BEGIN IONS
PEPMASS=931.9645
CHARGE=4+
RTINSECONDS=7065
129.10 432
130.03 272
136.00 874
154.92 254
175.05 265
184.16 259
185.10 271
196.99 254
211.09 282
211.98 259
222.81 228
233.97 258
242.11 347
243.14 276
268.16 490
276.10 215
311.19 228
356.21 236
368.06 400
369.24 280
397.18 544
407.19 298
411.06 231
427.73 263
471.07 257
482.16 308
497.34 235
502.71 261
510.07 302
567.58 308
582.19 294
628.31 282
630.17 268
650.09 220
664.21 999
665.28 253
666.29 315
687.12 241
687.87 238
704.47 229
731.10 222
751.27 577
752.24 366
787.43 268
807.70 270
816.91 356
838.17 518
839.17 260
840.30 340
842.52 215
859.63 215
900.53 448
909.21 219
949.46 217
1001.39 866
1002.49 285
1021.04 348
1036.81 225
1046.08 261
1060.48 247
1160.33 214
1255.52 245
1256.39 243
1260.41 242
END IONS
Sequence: KKLDDQ(deam)SEDEALELEGPLITPGSGSIYSSPGLYSK
How sure: medium
Competing matches: KKLDDQSEDEALELEGPLITPGSGSIYSSPGLYSK picked at isotope +1 [very low]
Either deamidation, or the instrument picked a heavier isotope.
Ion assignments (first sequence):
m/z 233.97: y2
m/z 397.18: y3
m/z 510.07: y4
m/z 664.21: y6
m/z 751.27: y7
m/z 838.17: y8
m/z 1001.39: y9
m/z 1060.48: b9
m/z 1260.41: b11
m/z 687.12: b12++
m/z 1021.04: b29+++
m/z 582.19: b5-H2O
m/z 129.10: b2++ or y1-H2O
m/z 136.00: Y immonium
m/z 665.28: y6 isotope
m/z 752.24: y7 isotope
m/z 839.17: y8 isotope
m/z 1002.49: y9 isotope

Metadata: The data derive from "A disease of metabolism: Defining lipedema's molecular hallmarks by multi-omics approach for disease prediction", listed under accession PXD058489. This one is from Homo sapiens. The sample: run type: fraction series; material: subcutaneous adipose tissue; fraction: gel slice 1. Digested with trypsin. Mass spectrometer used: Orbitrap Fusion Lumos. Fragments were measured at unit resolution, so match them within 0.5 m/z.